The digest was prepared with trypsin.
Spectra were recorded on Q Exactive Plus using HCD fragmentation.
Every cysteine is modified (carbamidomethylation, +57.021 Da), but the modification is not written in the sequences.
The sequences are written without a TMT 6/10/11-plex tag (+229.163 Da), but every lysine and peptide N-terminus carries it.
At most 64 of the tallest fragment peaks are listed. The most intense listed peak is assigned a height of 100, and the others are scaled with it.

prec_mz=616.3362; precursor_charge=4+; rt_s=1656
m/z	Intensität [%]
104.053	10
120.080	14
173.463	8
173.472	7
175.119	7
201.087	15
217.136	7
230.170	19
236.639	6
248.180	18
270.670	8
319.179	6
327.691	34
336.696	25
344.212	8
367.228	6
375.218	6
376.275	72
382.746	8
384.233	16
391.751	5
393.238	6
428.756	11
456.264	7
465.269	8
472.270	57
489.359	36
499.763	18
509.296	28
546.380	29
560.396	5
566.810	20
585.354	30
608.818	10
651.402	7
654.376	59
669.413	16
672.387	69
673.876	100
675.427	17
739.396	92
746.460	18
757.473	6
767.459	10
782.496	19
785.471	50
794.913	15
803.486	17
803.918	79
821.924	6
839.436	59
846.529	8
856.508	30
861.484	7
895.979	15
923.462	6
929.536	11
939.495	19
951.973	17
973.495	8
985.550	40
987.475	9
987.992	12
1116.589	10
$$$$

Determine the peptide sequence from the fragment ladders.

Taking the precursor at m/z 616.3362 with its charge of 4+, we get a neutral mass of 2461.316 Da.

Starting from water plus a proton (19.018), the y series reads from the C-terminus:
y1 376.275: +357.257 = K(+229.16)
y2 489.359: +113.084 = L/I
y3 560.396: +71.037 = A
y? 746.460: +186.064 = a gap, perhaps W, or A + D, or E + G
y? 861.484: +115.024 = D
What remains between the final y ion and the whole peptide (MH+)? 1600.84 = a stretch of undetermined residues

b series from the N-terminal end, starting value H+ (1.007):
b1 344.212: +343.205 = N with the terminal +229.16
b2 472.270: +128.058 = Q
b3 585.354: +113.084 = L/I
b4 672.387: +87.033 = S
b5 785.471: +113.084 = L/I
b6 856.508: +71.037 = A
b7 985.550: +129.042 = E
b8 1116.589: +131.039 = M

Joining the ladders at b 1116.589 and y 861.484: 485.26 = a stretch of undetermined residues

Partial sequence: NQLSLAEM[485.26]D[186.064]ALK. L = Leu or Ile.

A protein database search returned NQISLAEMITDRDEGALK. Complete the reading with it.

Gap 485.26 -> ITDR (485.260)
Gap 186.064 -> EG (186.064)
The peptide's calculated mass is 2461.325 Da.

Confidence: 0.99
Explained peaks: 376.275 [y1]; 489.359 [y2]; 560.396 [y3]; 746.460 [y5]; 861.484 [y6]; 509.296 [y7^2]; 566.810 [y8^2]; 673.876 [y10^2]; 739.396 [y11^2]; 803.918 [y12^2]; 839.436 [y13^2]; 895.979 [y14^2]; 939.495 [y15^2]; 344.212 [b1]; 472.270 [b2]; 585.354 [b3]; 672.387 [b4]; 785.471 [b5]; 856.508 [b6]; 985.550 [b7]; 1116.589 [b8]; 923.462 [b14^2]; 951.973 [b15^2]; 608.818 [y9-NH3^2]; 794.913 [y12-H2O^2]; 654.376 [b4-H2O]; 767.459 [b5-H2O]; 757.473 [a5]; 201.087 [int AE]; 104.053 [M immonium]; 230.170 [whole tag]
Looks chimeric with: LPAGTLM[+15.9949]LGAEGIK (3+, m/z 615.70): 546.380 [y3]; 669.413 [b5]; 675.427 [y4]; 782.496 [b6]; 803.486 [y6]; 929.536 [b7]